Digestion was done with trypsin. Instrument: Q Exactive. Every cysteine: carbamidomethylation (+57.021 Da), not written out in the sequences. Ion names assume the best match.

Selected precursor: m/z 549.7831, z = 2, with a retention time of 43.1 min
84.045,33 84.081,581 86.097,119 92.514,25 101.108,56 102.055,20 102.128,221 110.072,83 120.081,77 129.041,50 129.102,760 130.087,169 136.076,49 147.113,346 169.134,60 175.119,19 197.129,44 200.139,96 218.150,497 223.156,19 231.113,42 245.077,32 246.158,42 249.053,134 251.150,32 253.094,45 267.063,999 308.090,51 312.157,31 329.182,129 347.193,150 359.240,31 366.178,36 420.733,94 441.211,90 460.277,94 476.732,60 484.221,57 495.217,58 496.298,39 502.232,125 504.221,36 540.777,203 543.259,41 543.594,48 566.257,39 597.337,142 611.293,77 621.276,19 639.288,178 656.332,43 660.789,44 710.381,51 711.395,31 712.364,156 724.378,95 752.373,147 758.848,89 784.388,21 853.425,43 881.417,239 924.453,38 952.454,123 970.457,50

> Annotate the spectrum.
147.113 [y1 +K], 218.150 [y2 +A], 347.193 [y3 +E], 460.277 [y4 +I], 597.337 [y5 +H], 712.364 [y6 +D], 420.733 [y7^2 +K], 502.232 [b4], 639.288 [b5 +H], 752.373 [b6 +I], 881.417 [b7 +E], 441.211 [b7^2], 952.454 [b8 +A], 476.732 [b8^2], 129.102 [y1-18], 130.087 [y1-17], 200.139 [y2-18], 329.182 [y3-18], 484.221 [b4-18], 621.276 [b5-18], 84.045 [a1], 231.113 [a2], 611.293 [a5], 724.378 [a6], 853.425 [a7], 924.453 [a8], 540.777 [prec-18^2], 223.156 [int(HI-28)], 251.150 [int(HI)], 253.094 [int(DH)], 366.178 [int(DHI)], 495.217 [int(DHIE)], 84.081 [K-17 immonium], 86.097 [L/I immonium], 101.108 [K immonium], 102.055 [E immonium], 110.072 [H immonium], 120.081 [F immonium]

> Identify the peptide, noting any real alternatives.
[Gln->pyro-Glu]-QFKDHIEAK
Assignment confidence: almost certain
Probable co-eluting peptide: KPVDEYEQCHLAR (3+, m/z 548.93): 175.119 [y1], 246.158 [y2], 359.240 [y3], 496.298 [y4], 656.332 [y5], 784.388 [y6]